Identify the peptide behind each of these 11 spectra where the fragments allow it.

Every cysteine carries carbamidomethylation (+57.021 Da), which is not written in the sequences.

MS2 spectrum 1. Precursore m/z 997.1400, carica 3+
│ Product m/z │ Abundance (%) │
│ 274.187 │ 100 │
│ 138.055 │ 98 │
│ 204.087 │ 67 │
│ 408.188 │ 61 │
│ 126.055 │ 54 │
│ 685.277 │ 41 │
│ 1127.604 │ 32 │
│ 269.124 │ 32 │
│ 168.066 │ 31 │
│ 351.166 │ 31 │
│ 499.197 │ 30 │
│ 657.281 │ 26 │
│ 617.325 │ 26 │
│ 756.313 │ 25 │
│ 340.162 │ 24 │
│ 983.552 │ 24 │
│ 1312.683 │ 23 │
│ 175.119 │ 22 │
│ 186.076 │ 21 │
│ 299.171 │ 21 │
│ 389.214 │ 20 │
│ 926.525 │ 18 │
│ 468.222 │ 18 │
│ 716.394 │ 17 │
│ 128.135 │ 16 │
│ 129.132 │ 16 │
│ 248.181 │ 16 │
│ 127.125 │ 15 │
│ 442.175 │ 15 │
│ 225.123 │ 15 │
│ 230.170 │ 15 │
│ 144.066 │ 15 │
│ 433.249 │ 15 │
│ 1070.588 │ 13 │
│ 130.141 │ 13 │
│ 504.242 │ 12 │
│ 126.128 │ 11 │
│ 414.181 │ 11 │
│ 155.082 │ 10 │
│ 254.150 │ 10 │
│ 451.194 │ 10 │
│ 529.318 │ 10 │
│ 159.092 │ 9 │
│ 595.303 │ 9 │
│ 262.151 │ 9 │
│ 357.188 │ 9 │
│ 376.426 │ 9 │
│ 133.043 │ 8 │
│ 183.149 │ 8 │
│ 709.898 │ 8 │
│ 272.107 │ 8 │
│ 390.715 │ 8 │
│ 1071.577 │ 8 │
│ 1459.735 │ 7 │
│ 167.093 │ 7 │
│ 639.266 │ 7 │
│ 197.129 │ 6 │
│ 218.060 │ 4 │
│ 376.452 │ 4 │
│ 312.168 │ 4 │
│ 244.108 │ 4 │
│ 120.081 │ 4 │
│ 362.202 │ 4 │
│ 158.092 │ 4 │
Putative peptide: QLGCGWAMSAPGNAQFGQGSGPIVLDDVR selected as M+1 (prob. 0.70) / QLGCGWAMSAPGN[+0.9840]AQFGQGSGPIVLDDVR (prob. 0.05) / Q[+0.9840]LGCGWAMSAPGNAQFGQGSGPIVLDDVR (prob. 0.05)
Assigned peaks, assuming the first:
y1: 175.119
y2: 274.187
y3: 389.214
y4: 504.242
y5: 617.325
y6: 716.394
y8: 926.525
y9: 983.552
y10: 1070.588
y11: 1127.604
y13: 1312.683
b3: 299.171
y1-NH3: 158.092
y4-NH3²⁺: 244.108
b2-NH3: 225.123
b4-NH3: 442.175
b5-NH3: 499.197
b6-NH3: 685.277
b7-NH3: 756.313
int. PGN: 269.124
int. APGN: 340.162
int. PGNAQ: 468.222
immonium F: 120.081
immonium C(cam): 133.043
immonium W: 159.092

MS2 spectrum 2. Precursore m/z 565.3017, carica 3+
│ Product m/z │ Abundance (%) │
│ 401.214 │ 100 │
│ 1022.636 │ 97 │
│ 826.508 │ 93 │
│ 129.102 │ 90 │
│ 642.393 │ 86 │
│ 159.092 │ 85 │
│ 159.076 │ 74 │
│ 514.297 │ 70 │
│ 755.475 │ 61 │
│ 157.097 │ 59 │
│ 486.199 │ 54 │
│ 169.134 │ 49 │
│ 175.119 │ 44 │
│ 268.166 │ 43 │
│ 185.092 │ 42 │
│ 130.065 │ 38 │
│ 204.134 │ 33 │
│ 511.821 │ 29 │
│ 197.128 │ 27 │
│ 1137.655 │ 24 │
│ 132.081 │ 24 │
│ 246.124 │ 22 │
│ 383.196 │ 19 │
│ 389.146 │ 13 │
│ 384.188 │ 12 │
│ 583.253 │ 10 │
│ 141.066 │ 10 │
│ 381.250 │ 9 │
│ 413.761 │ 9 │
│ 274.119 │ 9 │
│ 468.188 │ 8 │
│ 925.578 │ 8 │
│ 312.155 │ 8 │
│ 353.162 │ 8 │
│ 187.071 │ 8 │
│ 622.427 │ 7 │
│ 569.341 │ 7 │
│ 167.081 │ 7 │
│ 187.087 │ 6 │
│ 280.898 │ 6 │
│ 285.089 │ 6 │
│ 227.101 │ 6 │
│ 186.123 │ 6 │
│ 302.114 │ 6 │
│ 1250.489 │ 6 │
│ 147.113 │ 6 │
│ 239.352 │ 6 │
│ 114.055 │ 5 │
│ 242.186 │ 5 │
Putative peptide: DAPSWDPVALKLPER (prob. 0.99)
Modified residues: none | Calculated monoisotopic mass: 1692.8835 Da | Bonds covered: 10 of 14 | Residues the ladder does not order: D1-A2, P3-W5, P13-E14
Assigned peaks:
y1: 175.119
y3: 401.214
y4: 514.297
y5: 642.393
y6: 755.475
y7: 826.508
y7²⁺: 413.761
y8: 925.578
y9: 1022.636
y9²⁺: 511.821
y10: 1137.655
y10²⁺: 569.341
b2: 187.071
y3-NH3: 384.188
a2: 159.076
int. PS-CO: 157.097
int. PS-H2O: 167.081
int. PV-CO: 169.134
int. PS: 185.092
int. PV: 197.128
int. PE: 227.101
int. LK: 242.186
int. SW-CO: 246.124
int. PVA: 268.166
int. SW: 274.119
int. WD: 302.114
int. DPV: 312.155
int. PVAL: 381.250
int. SWD: 389.146
int. PSWD: 486.199
int. PSWDP: 583.253
int. PVALKL: 622.427
immonium W: 159.092

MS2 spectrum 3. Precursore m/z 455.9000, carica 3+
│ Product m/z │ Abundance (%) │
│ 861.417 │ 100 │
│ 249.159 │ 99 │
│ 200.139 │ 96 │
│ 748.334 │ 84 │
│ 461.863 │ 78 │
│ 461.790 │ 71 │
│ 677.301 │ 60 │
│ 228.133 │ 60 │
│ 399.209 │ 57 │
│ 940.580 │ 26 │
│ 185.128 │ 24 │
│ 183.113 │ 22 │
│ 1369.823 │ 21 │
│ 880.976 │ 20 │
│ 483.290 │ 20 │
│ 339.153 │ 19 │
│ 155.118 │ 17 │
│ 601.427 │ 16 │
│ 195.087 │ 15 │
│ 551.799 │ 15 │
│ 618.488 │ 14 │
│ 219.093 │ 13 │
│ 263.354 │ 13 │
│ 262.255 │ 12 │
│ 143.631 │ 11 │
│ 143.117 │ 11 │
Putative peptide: YIN[+0.9840]ILAYDHSR (prob. 0.80) / YINILAYDHSR selected as M+1 (prob. 0.10)
Assigned peaks, assuming the first:
y3: 399.209
y5: 677.301
y5²⁺: 339.153
y6: 748.334
y7: 861.417
a2: 249.159
int. LA: 185.128

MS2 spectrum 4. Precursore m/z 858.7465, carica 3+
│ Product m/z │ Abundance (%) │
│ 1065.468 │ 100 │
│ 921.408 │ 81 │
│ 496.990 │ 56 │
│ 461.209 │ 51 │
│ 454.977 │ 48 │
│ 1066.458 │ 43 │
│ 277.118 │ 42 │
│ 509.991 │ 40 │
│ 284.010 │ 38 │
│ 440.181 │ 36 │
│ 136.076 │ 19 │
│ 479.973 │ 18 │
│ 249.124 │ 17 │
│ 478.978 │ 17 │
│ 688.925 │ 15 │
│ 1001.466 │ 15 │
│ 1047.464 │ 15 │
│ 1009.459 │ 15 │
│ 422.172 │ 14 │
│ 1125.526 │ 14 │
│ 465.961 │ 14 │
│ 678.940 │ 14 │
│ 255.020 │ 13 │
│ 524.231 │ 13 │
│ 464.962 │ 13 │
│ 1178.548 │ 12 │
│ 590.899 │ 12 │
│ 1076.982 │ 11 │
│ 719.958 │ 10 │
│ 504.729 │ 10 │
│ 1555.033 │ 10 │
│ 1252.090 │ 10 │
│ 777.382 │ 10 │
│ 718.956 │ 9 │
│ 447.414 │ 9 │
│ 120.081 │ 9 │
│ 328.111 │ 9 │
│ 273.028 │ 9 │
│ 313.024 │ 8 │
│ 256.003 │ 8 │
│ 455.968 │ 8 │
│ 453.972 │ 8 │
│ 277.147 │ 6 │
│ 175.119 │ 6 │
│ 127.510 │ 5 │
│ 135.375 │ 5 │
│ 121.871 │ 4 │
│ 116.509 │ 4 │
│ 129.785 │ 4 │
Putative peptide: EFYLWTDGLSALLGSPM[+15.9949]GSEQTR (prob. 0.90)
Modified residues: oxidation on M17 | Calculated monoisotopic mass: 2573.2108 Da | Bonds covered: 8 of 22 | Residues the ladder does not order: E1-F2, L4-L9, S10-L12, P16-T22
Assigned peaks:
y1: 175.119
y8: 921.408
y8²⁺: 461.209
y9²⁺: 504.729
y10: 1065.468
y11: 1178.548
b2: 277.118
b3: 440.181
b9: 1125.526
y10-CH4SO: 1001.466
y10-H2O: 1047.464
y10-H2O²⁺: 524.231
b3-H2O: 422.172
a2: 249.124
immonium F: 120.081
immonium Y: 136.076

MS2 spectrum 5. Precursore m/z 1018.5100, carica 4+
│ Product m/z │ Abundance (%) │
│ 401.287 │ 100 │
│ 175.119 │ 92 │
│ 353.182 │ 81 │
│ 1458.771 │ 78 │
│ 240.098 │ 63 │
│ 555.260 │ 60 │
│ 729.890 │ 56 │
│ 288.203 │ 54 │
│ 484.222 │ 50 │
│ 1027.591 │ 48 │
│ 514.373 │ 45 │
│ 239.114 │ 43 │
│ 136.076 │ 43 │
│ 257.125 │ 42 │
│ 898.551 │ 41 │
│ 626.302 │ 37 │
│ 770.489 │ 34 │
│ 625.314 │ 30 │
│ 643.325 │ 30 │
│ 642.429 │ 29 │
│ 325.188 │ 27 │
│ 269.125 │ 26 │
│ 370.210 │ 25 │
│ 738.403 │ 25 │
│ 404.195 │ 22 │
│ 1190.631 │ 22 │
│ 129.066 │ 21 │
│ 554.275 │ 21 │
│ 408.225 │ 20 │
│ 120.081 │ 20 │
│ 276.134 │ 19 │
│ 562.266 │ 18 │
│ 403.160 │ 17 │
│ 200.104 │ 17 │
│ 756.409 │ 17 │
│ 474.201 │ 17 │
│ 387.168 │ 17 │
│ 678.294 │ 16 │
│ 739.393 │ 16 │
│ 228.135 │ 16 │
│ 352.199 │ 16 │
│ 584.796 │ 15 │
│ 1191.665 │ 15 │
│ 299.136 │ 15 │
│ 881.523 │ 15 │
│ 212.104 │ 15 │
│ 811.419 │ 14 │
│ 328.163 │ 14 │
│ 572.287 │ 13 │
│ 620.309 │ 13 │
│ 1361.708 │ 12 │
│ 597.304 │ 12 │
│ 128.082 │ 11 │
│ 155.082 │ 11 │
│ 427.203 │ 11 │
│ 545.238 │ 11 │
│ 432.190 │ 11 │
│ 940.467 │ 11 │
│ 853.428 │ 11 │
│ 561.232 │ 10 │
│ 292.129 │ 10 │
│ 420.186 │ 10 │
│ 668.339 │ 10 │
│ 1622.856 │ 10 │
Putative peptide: QQIMAALNSQTAVQFQQYAAQQYPGNYEQQQILIR selected as M+1 (prob. 0.80)
Assigned peaks:
y1: 175.119
y2: 288.203
y3: 401.287
y4: 514.373
y5: 642.429
y6: 770.489
y7: 898.551
y8: 1027.591
y11: 1361.708
y12: 1458.771
y12²⁺: 729.890
y13²⁺: 811.419
b2: 257.125
b3: 370.210
b5: 572.287
b6: 643.325
b7: 756.409
y7-NH3: 881.523
b2-H2O: 239.114
b2-NH3: 240.098
b3-H2O: 352.199
b3-NH3: 353.182
b4-NH3: 484.222
b5-H2O: 554.275
b5-NH3: 555.260
b6-H2O: 625.314
b6-NH3: 626.302
b7-H2O: 738.403
b8-NH3: 853.428
int. PG: 155.082
int. AQ: 200.104
int. LN: 228.135
int. PGN: 269.125
int. QF: 276.134
int. QY: 292.129
int. AQQ: 328.163
int. QFQ: 404.195
int. QQY: 420.186
int. YPGN: 432.190
int. PGNYE: 561.232
immonium F: 120.081
immonium Y: 136.076

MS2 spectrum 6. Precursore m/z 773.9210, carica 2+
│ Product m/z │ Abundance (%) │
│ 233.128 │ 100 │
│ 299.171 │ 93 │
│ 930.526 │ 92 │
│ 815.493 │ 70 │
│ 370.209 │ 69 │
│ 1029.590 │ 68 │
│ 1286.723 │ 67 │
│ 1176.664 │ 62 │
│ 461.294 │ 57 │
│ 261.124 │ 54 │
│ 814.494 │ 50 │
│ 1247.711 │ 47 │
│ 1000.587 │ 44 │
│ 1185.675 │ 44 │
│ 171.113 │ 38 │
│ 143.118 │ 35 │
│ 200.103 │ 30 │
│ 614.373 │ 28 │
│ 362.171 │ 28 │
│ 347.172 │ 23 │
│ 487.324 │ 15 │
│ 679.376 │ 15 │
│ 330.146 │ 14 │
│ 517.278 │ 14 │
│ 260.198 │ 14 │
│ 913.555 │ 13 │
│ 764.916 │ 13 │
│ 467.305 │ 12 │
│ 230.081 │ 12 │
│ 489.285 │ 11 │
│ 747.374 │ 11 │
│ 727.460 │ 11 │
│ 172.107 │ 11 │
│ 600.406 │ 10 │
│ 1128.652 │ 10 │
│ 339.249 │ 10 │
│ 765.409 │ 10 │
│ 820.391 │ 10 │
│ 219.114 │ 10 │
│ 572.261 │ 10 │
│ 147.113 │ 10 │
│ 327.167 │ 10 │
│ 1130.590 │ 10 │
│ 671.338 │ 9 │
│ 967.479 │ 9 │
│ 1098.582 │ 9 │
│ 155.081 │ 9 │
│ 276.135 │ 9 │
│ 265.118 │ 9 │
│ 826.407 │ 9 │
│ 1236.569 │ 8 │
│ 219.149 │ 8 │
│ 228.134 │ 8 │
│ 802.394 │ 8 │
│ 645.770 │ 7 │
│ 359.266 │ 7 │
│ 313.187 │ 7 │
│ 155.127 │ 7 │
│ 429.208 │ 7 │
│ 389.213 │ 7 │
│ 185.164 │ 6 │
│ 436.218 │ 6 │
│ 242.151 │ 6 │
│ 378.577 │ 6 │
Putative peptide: AVQAFVDGSAIQVLK selected as M+1 (prob. 0.90)
Modified residues: none | Calculated monoisotopic mass: 1544.8562 Da | Bonds covered: 11 of 14 | Residues the ladder does not order: A1-V2, G8-A10
Assigned peaks:
y1: 147.113
y2: 260.198
y3: 359.266
y4: 487.324
y5: 600.406
y8: 815.493
y9: 930.526
y10: 1029.590
y11: 1176.664
y12: 1247.711
b2: 171.113
b3: 299.171
b4: 370.209
b5: 517.278
y13-H2O²⁺: 679.376
a2: 143.118
a5: 489.285
prec-NH3²⁺: 764.916
int. QA-CO: 172.107
int. QA: 200.103
int. AF: 219.114
int. VQ: 228.134
int. IQ: 242.151
int. AIQ: 313.187
int. QAF: 347.172
int. FVD: 362.171

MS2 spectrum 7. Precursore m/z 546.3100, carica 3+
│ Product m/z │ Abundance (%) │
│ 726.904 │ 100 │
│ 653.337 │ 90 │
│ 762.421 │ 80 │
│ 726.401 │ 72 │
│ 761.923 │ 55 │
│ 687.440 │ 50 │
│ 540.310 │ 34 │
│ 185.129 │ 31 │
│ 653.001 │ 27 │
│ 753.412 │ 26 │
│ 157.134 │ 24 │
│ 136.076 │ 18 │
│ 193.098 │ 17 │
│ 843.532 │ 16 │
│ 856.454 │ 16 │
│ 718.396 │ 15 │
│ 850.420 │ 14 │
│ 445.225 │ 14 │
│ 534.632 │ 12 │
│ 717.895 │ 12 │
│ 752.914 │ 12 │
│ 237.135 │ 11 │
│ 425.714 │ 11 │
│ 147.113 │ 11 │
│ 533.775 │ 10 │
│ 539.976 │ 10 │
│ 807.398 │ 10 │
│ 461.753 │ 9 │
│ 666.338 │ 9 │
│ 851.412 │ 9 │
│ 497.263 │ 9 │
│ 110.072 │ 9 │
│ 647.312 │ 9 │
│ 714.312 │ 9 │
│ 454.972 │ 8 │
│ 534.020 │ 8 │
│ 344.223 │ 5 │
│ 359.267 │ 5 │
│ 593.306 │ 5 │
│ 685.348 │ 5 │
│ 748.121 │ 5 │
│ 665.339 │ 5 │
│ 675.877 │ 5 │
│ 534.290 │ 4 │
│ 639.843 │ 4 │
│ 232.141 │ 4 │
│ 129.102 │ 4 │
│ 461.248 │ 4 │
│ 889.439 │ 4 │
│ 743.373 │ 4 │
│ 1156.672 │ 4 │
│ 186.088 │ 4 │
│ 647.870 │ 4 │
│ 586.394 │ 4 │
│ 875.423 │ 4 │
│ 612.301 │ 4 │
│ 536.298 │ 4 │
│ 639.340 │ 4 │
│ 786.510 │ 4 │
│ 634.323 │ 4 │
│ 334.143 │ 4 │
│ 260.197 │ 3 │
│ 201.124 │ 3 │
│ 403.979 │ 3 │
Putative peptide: IATGHGQQGVTQVVLK selected as M+1 (prob. 0.90)
Modified residues: none | Calculated monoisotopic mass: 1634.9104 Da | Bonds covered: 12 of 15 | Residues the ladder does not order: G4-H5, G6-Q7, Q12-V13
Assigned peaks:
y1: 147.113
y2: 260.197
y3: 359.267
y5: 586.394
y6: 687.440
y6²⁺: 344.223
y7: 786.510
y8: 843.532
y11: 1156.672
y13²⁺: 675.877
y14²⁺: 726.401
y15²⁺: 761.923
b2: 185.129
b7: 665.339
b9: 850.420
b9²⁺: 425.714
b13²⁺: 639.340
y1-H2O: 129.102
y14-NH3²⁺: 717.895
y15-H2O²⁺: 752.914
y15-NH3²⁺: 753.412
a2: 157.134
prec-H2O³⁺: 539.976
int. GQ: 186.088
int. VT: 201.124
immonium H: 110.072
prec-H2O³⁺ 13C: 540.310
b13²⁺ 13C: 639.843
b7 13C: 666.338
y14-NH3²⁺ 13C: 718.396
y14²⁺ 13C: 726.904
y15²⁺ 13C: 762.421

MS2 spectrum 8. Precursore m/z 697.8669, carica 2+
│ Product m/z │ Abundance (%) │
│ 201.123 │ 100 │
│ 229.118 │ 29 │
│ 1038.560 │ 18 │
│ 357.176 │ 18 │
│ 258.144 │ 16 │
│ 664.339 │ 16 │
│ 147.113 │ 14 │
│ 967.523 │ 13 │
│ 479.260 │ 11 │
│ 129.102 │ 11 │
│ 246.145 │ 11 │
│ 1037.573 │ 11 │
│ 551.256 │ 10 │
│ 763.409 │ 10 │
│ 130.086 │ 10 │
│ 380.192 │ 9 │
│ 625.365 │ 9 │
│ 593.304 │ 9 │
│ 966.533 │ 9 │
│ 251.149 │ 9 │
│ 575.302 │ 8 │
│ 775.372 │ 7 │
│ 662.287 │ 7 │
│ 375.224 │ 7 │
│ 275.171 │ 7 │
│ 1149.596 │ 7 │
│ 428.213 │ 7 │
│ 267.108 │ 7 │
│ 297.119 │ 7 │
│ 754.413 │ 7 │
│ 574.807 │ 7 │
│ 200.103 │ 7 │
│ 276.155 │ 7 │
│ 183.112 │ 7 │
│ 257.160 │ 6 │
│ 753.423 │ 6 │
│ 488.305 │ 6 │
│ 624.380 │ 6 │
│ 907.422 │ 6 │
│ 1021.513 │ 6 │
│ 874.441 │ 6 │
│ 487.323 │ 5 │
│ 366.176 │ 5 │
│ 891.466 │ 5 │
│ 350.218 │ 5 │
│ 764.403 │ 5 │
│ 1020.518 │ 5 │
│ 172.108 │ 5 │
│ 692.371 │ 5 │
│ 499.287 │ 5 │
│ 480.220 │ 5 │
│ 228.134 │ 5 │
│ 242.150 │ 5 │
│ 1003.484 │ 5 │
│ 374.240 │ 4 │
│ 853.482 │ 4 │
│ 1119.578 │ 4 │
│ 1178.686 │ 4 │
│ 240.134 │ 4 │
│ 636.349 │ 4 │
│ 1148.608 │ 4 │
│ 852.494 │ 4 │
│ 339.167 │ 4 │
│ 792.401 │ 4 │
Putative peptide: DLQANVEHLVQ[+0.9840]K (prob. 0.70) / DLQAN[+0.9840]VEHLVQK (prob. 0.15) / DLQANVEHLVQK selected as M+1 (prob. 0.15)
Assigned peaks, assuming the first:
y1: 147.113
y2: 276.155
y3: 375.224
y4: 488.305
y5: 625.365
y6: 754.413
y7: 853.482
y8: 967.523
y9: 1038.560
b2: 229.118
b3: 357.176
b4: 428.213
b8: 907.422
b9: 1020.518
b10: 1119.578
y1-H2O: 129.102
y1-NH3: 130.086
y2-H2O: 258.144
y10-H2O: 1148.608
y10-NH3: 1149.596
y10-H2O²⁺: 574.807
y10-NH3²⁺: 575.302
b3-H2O: 339.167
b9-NH3: 1003.484
a2: 201.123
int. QA-CO: 172.108
int. QA: 200.103
int. LQ: 242.150
int. HL: 251.149
int. EH: 267.108
int. HLV: 350.218
int. VEH: 366.176
int. EHL: 380.192
int. VEHL: 479.260
int. NVEH: 480.220
b9 13C: 1021.513

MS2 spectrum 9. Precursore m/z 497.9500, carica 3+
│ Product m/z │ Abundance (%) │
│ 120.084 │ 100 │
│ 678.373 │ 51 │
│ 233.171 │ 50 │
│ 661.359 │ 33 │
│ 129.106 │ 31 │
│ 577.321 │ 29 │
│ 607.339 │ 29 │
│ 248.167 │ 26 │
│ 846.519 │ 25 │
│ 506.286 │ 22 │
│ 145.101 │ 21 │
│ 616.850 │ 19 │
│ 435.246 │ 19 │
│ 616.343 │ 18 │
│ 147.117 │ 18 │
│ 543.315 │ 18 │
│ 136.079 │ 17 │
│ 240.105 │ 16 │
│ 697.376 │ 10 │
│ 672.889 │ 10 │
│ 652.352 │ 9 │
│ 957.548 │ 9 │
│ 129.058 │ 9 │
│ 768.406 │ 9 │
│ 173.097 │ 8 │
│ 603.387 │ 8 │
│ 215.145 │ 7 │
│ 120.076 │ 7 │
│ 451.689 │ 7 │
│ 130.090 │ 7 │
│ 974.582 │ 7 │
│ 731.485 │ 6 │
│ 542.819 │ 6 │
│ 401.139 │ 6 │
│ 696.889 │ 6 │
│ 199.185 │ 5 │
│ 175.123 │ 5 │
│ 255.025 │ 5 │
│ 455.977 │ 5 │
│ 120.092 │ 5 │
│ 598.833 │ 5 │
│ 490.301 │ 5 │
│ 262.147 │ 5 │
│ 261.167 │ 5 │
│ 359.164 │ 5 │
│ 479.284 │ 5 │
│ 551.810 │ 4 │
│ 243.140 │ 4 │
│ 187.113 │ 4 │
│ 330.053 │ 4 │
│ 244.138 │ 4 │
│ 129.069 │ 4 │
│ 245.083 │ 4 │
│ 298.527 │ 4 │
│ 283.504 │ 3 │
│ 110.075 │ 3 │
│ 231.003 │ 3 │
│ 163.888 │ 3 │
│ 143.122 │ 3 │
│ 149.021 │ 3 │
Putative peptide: FLEQKN[+0.9840]KLLETK (prob. 0.80) / FLEQ[+0.9840]KNKLLETK (prob. 0.05)
Assigned peaks, assuming the first:
y8: 974.582
y10²⁺: 616.343
y11²⁺: 672.889
y8-NH3: 957.548
y8-NH3²⁺: 479.284
y9-H2O²⁺: 542.819
y9-NH3²⁺: 543.315
y10-H2O²⁺: 607.339
y10²⁺ 13C: 616.850

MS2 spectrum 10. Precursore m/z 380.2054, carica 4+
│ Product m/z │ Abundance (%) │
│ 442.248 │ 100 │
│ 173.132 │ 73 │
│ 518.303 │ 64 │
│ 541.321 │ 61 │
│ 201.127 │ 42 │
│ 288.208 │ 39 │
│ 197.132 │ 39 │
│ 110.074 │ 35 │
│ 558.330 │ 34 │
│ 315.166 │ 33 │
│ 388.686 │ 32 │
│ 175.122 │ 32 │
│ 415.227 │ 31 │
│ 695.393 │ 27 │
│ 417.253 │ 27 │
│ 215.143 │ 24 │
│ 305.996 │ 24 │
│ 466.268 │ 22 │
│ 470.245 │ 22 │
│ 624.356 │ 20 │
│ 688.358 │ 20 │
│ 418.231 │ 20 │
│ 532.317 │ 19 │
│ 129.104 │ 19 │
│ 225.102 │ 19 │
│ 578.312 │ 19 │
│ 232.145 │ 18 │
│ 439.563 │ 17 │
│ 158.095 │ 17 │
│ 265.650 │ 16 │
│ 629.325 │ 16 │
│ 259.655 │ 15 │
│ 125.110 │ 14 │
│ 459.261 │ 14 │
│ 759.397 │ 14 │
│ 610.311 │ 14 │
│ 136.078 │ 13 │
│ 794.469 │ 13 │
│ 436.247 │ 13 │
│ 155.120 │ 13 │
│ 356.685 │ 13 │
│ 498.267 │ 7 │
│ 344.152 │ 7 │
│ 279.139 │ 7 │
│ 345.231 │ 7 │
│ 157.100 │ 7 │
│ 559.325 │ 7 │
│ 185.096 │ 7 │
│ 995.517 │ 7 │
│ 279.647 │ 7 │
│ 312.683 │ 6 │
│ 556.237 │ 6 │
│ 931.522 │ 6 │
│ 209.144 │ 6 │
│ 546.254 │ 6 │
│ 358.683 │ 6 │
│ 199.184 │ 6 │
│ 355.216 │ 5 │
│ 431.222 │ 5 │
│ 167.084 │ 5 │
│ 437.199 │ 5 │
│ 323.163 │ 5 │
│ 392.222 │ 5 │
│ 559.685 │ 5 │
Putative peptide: LSPSHHVAMVNLGR (prob. 0.99)
Modified residues: none | Calculated monoisotopic mass: 1516.7933 Da | Bonds covered: 5 of 13 | Residues the ladder does not order: L1-S2, P3-A8, M9-N11
Assigned peaks:
y1: 175.122
y2: 232.145
y3: 345.231
b2: 201.127
b8²⁺: 415.227
y1-NH3: 158.095
y4-NH3: 442.248
y5-NH3: 541.321
a2: 173.132
int. PSHHVA: 629.325
immonium H: 110.074

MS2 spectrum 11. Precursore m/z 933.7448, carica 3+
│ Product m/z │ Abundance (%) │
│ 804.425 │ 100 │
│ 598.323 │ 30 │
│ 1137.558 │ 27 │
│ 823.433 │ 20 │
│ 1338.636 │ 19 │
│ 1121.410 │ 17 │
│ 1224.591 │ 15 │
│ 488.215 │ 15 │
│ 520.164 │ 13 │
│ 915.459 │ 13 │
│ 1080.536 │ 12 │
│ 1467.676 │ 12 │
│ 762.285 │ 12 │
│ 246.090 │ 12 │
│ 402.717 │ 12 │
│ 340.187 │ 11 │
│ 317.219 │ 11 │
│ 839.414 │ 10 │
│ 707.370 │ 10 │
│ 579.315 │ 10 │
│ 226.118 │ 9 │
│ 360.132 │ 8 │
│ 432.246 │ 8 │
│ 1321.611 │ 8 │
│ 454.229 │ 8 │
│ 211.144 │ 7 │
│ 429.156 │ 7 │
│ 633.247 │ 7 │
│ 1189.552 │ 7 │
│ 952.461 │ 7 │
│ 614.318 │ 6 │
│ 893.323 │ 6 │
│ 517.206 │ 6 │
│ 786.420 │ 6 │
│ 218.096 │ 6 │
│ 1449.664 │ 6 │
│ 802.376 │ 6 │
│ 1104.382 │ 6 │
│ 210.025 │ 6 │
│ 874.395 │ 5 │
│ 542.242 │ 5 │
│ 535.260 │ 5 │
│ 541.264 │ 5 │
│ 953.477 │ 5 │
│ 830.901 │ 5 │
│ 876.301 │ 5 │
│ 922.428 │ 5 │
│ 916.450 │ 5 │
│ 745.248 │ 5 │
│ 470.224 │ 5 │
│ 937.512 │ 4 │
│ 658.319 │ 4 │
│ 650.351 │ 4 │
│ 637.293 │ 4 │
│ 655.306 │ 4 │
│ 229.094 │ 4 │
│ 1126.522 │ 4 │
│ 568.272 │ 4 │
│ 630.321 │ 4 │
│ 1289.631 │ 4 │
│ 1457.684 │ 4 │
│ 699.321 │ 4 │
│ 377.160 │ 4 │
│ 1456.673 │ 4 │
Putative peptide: NMNCIEMGGNPLENSGFEPGAFDGLK selected as M+1 (prob. 0.90)
Modified residues: only the fixed ones | Calculated monoisotopic mass: 2797.2146 Da | Bonds covered: 18 of 25 | Residues the ladder does not order: N1-M2, G8-N10, P11-L12, F17-E18, G24-K26
Assigned peaks:
y3: 317.219
y4: 432.246
y5: 579.315
y6: 650.351
y7: 707.370
y8: 804.425
y8²⁺: 402.717
y10: 1080.536
y11: 1137.558
y12: 1224.591
y13: 1338.636
y14: 1467.676
y16²⁺: 839.414
b2: 246.090
b3: 360.132
b4: 520.164
b5: 633.247
b6: 762.285
b7: 893.323
b10: 1121.410
y8-H2O: 786.420
y9-H2O: 915.459
y9-NH3: 916.450
y13-NH3: 1321.611
y14-H2O: 1449.664
y16-NH3²⁺: 830.901
b7-NH3: 876.301
b10-NH3: 1104.382
a2: 218.096
int. PL: 211.144
int. PGA: 226.118
int. GGN: 229.094
int. PLE: 340.187
int. NPLE: 454.229
int. PGAFD: 488.215
int. NCIE: 517.206
int. PLENS: 541.264

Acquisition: The sample was prepared from Homo sapiens. Protease used: trypsin. MS/MS fragmentation: HCD.